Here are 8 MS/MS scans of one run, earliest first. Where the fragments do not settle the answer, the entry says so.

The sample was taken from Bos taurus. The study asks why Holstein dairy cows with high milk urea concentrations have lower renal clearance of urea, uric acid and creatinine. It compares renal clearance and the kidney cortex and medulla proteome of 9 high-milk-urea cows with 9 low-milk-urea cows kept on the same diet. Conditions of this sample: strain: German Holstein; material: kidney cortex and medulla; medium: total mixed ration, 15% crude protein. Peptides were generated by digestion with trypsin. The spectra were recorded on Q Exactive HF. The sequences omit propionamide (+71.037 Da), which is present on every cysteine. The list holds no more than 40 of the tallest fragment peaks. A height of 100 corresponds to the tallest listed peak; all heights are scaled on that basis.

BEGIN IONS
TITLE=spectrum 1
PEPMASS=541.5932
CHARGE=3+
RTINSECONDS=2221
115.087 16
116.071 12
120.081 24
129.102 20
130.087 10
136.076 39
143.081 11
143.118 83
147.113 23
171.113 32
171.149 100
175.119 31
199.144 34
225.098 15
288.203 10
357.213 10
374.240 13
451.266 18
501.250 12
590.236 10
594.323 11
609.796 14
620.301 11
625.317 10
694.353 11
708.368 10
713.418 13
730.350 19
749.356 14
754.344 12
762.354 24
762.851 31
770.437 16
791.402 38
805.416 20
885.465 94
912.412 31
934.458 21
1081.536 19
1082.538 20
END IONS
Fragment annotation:
| m/z | ion |
|---|---|
| 175.119 | y1 |
| 288.203 | y2 |
| 451.266 | y3 |
| 594.323 | y4 |
| 708.368 | y5 |
| 805.416 | y6 |
| 934.458 | y7 |
| 1081.536 | y8 |
| 609.796 | y9++ |
| 762.354 | y12++ |
| 171.113 | b2 |
| 730.350 | y12-CH4SO++ |
| 143.118 | a2 |
| 120.081 | imm(F) |
| 136.076 | imm(Y) |
| 762.851 | y12++ iso1 |
| 1082.538 | y8 iso1 |
Rank 1: VAM[+15.9949]SHFEPNE[+14.0157]YIR
P(correct): 75%
Could also be: VAM[+15.9949]SHFE[+14.0157]PNEYIR, 15%
Too few site-determining ions to place the modification firmly.
Measured neutral mass: 1621.758 Da

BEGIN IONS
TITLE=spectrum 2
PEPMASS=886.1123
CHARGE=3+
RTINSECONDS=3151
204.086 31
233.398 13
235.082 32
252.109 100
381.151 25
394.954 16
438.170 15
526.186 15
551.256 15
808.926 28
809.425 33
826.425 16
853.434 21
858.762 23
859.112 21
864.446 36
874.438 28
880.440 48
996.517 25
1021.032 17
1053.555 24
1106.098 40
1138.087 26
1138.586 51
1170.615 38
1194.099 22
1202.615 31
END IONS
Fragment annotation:
| m/z | ion |
|---|---|
| 808.926 | y14++ |
| 1138.087 | y20++ |
| 1202.615 | y21++ |
| 252.109 | b2 |
| 381.151 | b3 |
| 438.170 | b4 |
| 551.256 | b5 |
| 1106.098 | y20-CH4SO++ |
| 1170.615 | y21-CH4SO++ |
| 1194.099 | y21-NH3++ |
| 235.082 | b2-NH3 |
| 864.446 | precursor-CH4SO+++ |
| 809.425 | y14++ iso1 |
| 1138.586 | y20++ iso1 |
Rank 1: NHEGLLLM[+15.9949]DTTFRDAHQSLLATR at M+1
P(correct): 90%
Formula: C113H183N35O37S | Bond coverage: 5 of 22 | Measured neutral mass: 2655.315 Da (M+1 peak)

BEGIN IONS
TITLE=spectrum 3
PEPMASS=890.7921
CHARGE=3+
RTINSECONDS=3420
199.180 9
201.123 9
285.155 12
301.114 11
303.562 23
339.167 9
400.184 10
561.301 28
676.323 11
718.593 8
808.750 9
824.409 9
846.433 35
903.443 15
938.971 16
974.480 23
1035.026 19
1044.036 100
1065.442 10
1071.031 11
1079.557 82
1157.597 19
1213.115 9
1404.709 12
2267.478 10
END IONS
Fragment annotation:
| m/z | ion |
|---|---|
| 561.301 | y5 |
| 676.323 | y6 |
| 846.433 | y8 |
| 974.480 | y9 |
| 1404.709 | y13 |
| 824.409 | y15++ |
| 903.443 | y17++ |
| 938.971 | y18++ |
| 1044.036 | y20++ |
| 1079.557 | y21++ |
| 1157.597 | y23++ |
| 1035.026 | y20-H2O++ |
| 1071.031 | y21-NH3++ |
| 1213.115 | y24-NH3++ |
| 339.167 | b3-H2O |
| 201.123 | a2 |
| 285.155 | int QGV |
| 301.114 | int DQG |
| 400.184 | int DQGV |
Rank 1: LDQGVAPLAGTN[+0.9840]KETTVQGLDGLSER
P(correct): 85%
Formula: C112H188N32O43 | Precursor error: +1.4 ppm | Bond coverage: 11 of 25 | Measured neutral mass: 2669.354 Da

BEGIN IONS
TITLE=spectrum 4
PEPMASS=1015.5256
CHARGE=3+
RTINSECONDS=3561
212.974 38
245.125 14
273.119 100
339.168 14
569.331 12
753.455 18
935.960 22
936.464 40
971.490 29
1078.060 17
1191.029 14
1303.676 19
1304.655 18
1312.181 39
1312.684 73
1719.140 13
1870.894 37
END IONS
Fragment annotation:
| m/z | ion |
|---|---|
| 1870.894 | y17 |
| 935.960 | y17++ |
| 971.490 | y18++ |
| 1312.181 | y25++ |
| 273.119 | b3 |
| 1303.676 | y25-NH3++ |
| 245.125 | a3 |
| 936.464 | y17++ iso1 |
| 1312.684 | y25++ iso1 |
Rank 1: NSAFPTGTIVLAPSGWTTHSISNGEKLEK at M+2
P(correct): 60%
Measured neutral mass: 3043.555 Da (M+2 peak)

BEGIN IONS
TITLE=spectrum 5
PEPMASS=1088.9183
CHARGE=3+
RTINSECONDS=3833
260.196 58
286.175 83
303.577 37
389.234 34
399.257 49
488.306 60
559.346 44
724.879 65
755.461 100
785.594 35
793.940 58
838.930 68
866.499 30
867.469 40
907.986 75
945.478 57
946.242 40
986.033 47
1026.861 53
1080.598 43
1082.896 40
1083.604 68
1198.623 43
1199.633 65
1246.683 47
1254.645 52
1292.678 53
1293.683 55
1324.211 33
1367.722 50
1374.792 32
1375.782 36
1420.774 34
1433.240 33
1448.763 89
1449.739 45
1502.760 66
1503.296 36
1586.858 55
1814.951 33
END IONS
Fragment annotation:
| m/z | ion |
|---|---|
| 260.196 | y2 |
| 389.234 | y3 |
| 488.306 | y4 |
| 559.346 | y5 |
| 755.461 | y7 |
| 1246.683 | y11 |
| 1374.792 | y12 |
| 1586.858 | y14 |
| 793.940 | y14++ |
| 1814.951 | y16 |
| 907.986 | y16++ |
| 986.033 | y18++ |
| 1198.623 | y22++ |
| 286.175 | b3 |
| 399.257 | b4 |
| 867.469 | b8 |
| 1080.598 | b10 |
| 1292.678 | b12 |
| 1448.763 | b14 |
| 724.879 | b14++ |
| 838.930 | b16++ |
| 1254.645 | b23++ |
| 866.499 | y8-NH3 |
| 1420.774 | a14 |
| 1293.683 | b12 iso1 |
Rank 1: SVVLMSHLGRPDGVPMPDKYSLQPVAVELK at M+2
P(correct): 90%
Formula: C146H240N38O42S2 | Bond coverage: 14 of 29 | Measured neutral mass: 3263.733 Da (M+2 peak)

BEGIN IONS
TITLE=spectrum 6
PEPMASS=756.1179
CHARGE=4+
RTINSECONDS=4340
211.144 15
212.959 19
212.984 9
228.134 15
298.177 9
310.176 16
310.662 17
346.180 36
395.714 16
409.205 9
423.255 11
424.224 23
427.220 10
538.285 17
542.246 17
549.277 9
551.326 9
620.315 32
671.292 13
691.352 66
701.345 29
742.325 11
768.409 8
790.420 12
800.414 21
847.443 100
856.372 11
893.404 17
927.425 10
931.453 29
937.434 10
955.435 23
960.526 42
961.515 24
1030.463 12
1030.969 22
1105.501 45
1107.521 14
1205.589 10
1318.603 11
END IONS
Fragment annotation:
| m/z | ion |
|---|---|
| 310.176 | y2 |
| 423.255 | y3 |
| 538.285 | y4 |
| 701.345 | y5 |
| 800.414 | y6 |
| 931.453 | y7 |
| 1105.501 | y8 |
| 1318.603 | y10 |
| 1030.463 | y17++ |
| 549.277 | b6 |
| 620.315 | b7 |
| 310.662 | b7++ |
| 691.352 | b8 |
| 346.180 | b8++ |
| 790.420 | b9 |
| 395.714 | b9++ |
| 847.443 | b10 |
| 424.224 | b10++ |
| 960.526 | b11 |
| 211.144 | int IP |
| 228.134 | int AVG |
| 298.177 | int PLS |
| 427.220 | int PLSE |
| 542.246 | int PLSED |
| 1030.969 | y17++ iso1 |
Rank 1: HVSPAGAAVGIPLSEDEANVCMVYDLYK at M+2
P(correct): 90%
Could also be: HVSPAGAAVGIPLSEDEAN[+0.9840]VCMVYDLYK at M+1, 10%
Deamidation and a 13C precursor both add about 1 Da.
Formula: C133H207N33O43S2 | Bond coverage: 14 of 27 | Measured neutral mass: 3020.442 Da (M+2 peak)

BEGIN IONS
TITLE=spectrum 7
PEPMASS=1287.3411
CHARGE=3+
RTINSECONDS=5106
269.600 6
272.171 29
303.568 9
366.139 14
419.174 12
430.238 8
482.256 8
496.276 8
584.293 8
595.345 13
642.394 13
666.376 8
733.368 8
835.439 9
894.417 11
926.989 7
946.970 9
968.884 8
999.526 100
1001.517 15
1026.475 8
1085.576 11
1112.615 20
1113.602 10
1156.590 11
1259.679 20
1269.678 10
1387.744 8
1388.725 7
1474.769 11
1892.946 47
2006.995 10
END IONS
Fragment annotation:
| m/z | ion |
|---|---|
| 272.171 | y2 |
| 430.238 | y4 |
| 642.394 | y6 |
| 999.526 | y9 |
| 1112.615 | y10 |
| 1259.679 | y11 |
| 1387.744 | y12 |
| 1474.769 | y13 |
| 1892.946 | y16 |
| 946.970 | y16++ |
| 496.276 | b5 |
| 595.345 | b6 |
| 666.376 | b7 |
| 1085.576 | b10 |
| 1156.590 | b11 |
| 1269.678 | b12 |
| 419.174 | int PFC |
Rank 1: ALPDVVAQYQALGAELNVLPFCSQFIPMEVISAPR at M+2
P(correct): 90%
Formula: C176H277N43O50S2 | Bond coverage: 15 of 34 | Measured neutral mass: 3859.001 Da (M+2 peak)

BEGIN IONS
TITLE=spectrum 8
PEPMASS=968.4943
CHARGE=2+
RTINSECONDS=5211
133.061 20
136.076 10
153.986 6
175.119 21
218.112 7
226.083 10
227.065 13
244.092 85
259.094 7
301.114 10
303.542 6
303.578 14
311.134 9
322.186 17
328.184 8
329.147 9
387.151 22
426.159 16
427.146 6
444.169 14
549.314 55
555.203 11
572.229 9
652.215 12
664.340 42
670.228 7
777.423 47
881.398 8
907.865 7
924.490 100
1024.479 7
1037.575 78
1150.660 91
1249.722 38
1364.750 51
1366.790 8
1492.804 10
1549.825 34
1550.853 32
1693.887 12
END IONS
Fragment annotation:
| m/z | ion |
|---|---|
| 175.119 | y1 |
| 322.186 | y2 |
| 549.314 | y4 |
| 664.340 | y5 |
| 777.423 | y6 |
| 924.490 | y7 |
| 1037.575 | y8 |
| 1150.660 | y9 |
| 1249.722 | y10 |
| 1364.750 | y11 |
| 1492.804 | y12 |
| 1549.825 | y13 |
| 244.092 | b2 |
| 387.151 | b3 |
| 444.169 | b4 |
| 572.229 | b5 |
| 226.083 | b2-H2O |
| 227.065 | b2-NH3 |
| 426.159 | b4-H2O |
| 427.146 | b4-NH3 |
| 555.203 | b5-NH3 |
| 670.228 | b6-NH3 |
| 881.398 | b8-H2O |
| 301.114 | int GQD |
| 311.134 | int QE[+14.0157]G-H2O |
| 328.184 | int DVL |
| 329.147 | int QE[+14.0157]G |
Rank 1: DQE[+14.0157]GQDVLLFIDNIFR
P(correct): 90%
Formula: C87H134N22O28 | Precursor error: +0.1 ppm | Bond coverage: 13 of 15 | Measured neutral mass: 1934.974 Da